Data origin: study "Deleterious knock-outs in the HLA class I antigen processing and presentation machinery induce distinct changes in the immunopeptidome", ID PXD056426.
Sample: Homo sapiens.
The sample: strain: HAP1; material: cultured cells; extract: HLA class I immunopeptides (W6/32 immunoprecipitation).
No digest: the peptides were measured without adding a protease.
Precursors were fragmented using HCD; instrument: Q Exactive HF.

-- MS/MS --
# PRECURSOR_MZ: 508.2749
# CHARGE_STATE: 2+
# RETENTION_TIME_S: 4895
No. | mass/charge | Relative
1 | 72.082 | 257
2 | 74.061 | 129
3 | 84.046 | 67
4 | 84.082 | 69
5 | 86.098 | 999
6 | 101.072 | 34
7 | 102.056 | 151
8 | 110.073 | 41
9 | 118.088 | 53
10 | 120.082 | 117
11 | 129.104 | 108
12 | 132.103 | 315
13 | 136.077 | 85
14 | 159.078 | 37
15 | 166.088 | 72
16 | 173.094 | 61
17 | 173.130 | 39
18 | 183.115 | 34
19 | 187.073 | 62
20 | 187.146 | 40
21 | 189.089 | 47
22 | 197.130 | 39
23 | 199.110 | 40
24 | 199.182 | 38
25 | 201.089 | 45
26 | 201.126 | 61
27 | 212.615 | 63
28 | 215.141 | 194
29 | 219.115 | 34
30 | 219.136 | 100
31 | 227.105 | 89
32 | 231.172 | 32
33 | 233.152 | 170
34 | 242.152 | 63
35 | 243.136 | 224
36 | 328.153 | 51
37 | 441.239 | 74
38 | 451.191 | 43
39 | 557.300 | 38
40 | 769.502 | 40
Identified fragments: 74.061 [imm T] | 84.046 [imm E-H2O] | 86.098 [imm L/I] | 102.056 [imm E] | 132.103 [y1+] | 173.130 [internal IS-CO] | 183.115 [internal IS-H2O] | 199.110 [internal PE-CO] | 201.126 [internal IS] | 215.141 [a2+] | 227.105 [internal PE] | 233.152 [y2+] | 243.136 [b2+] | 328.153 [internal PET] | 441.239 [y4-H2O+] | 557.300 [b5+]
Possible peptides: {"LEISNPETL": 0.85}
Modified residues: none; Precursor error: +11.7 ppm; Share of listed intensity explained: 63%; Bonds covered: 4 of 8